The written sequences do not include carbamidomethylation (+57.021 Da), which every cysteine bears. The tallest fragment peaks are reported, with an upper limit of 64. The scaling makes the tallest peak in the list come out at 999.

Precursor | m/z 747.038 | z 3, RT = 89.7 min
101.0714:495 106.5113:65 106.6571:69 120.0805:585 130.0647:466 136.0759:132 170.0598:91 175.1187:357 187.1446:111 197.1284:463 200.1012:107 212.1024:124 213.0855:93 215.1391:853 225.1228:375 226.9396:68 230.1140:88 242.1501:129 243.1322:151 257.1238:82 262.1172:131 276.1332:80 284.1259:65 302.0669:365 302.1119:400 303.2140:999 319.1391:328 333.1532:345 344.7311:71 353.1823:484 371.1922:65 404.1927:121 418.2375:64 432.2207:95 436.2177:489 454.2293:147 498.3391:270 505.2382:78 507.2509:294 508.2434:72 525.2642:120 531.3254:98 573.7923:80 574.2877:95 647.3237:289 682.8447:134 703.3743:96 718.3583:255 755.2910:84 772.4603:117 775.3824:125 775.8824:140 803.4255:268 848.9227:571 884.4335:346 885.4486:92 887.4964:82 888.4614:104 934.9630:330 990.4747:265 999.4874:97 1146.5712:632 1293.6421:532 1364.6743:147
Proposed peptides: {"ELQTAFNAAFGSDDLQLDKR": 0.99}
Elemental formula: C97H151N27O34 | Theoretical neutral mass: 2238.0917 Da | Bond coverage: 15 of 19 | Neutral mass: 2238.092 Da
Peak labels:
175.1187	y1
303.2140	y2
418.2375	y3
531.3254	y4
772.4603	y6
887.4964	y7
1146.5712	y10
573.7923	y10++
1293.6421	y11
647.3237	y11++
1364.6743	y12
682.8447	y12++
718.3583	y13++
775.3824	y14++
848.9227	y15++
884.4335	y16++
934.9630	y17++
243.1322	b2
371.1922	b3
990.4747	y18-NH3++
225.1228	b2-H2O
353.1823	b3-H2O
454.2293	b4-H2O
525.2642	b5-H2O
215.1391	a2
212.1024	int QT-H2O
230.1140	int QT
242.1501	int LQ
257.1238	int NAA
262.1172	int FN
276.1332	int AFG
333.1532	int AFN
404.1927	int AFNA
101.0714	imm(Q)
120.0805	imm(F)
775.8824	y14++ M+1

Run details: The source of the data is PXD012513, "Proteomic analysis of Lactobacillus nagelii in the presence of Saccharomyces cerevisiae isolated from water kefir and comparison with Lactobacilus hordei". Sample details: organism: Liquorilactobacillus hordei; strain: TMW 1.1822; material: whole culture cells; treatment: none (single culture); time: 10 hour; medium: water kefir medium. Protease used: trypsin. Instrument = Q Exactive HF; fragmentation = HCD.